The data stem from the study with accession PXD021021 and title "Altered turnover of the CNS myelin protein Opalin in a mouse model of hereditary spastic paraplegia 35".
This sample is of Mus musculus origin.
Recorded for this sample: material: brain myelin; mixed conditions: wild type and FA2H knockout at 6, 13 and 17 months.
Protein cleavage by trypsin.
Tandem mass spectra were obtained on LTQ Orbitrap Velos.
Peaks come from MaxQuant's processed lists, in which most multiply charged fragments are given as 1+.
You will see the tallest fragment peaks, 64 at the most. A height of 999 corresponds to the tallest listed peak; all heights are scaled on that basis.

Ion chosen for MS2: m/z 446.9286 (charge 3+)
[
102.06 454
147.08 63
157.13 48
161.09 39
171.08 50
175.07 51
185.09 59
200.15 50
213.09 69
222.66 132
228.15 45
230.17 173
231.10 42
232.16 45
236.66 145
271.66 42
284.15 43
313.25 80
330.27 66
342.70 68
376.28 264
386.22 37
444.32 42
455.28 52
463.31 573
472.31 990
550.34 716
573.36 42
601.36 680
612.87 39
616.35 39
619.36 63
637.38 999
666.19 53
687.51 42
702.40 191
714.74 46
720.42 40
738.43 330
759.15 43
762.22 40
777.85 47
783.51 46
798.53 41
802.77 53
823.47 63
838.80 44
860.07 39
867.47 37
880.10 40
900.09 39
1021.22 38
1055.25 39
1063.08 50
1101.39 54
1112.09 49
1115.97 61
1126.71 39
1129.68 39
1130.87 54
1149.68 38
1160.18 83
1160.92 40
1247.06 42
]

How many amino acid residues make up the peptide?
Residue count: 8.

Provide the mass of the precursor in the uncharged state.
The neutral mass is 1337.764 Da, from (m/z − 1.00728) × 3.

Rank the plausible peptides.
NK(tmt)ETSSSK(tmt) (90%)

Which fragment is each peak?
376.28 -> y1 | 463.31 -> y2 | 232.16 -> y2²⁺ | 550.34 -> y3 | 637.38 -> y4 | 738.43 -> y5 | 867.47 -> y6 | 612.87 -> y7²⁺ | 472.31 -> b2 | 236.66 -> b2²⁺ | 601.36 -> b3 | 702.40 -> b4 | 619.36 -> y4-H2O | 720.42 -> y5-H2O | 228.15 -> b2-NH3²⁺ | 342.70 -> b4-H2O²⁺ | 386.22 -> b5-H2O²⁺ | 444.32 -> a2 | 573.36 -> a3 | 147.08 -> int SS-CO | 175.07 -> int SS | 213.09 -> int ET-H2O | 231.10 -> int ET | 102.06 -> immonium E | 230.17 -> intact tag

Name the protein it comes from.
Breast carcinoma-amplified sequence 1 homolog (Bcas1, Q80YN3), residues 538 to 545.

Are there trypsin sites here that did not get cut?
The count is 1, after K2.

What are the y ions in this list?
y1, y2, y3, y4, y5, y6 and y7.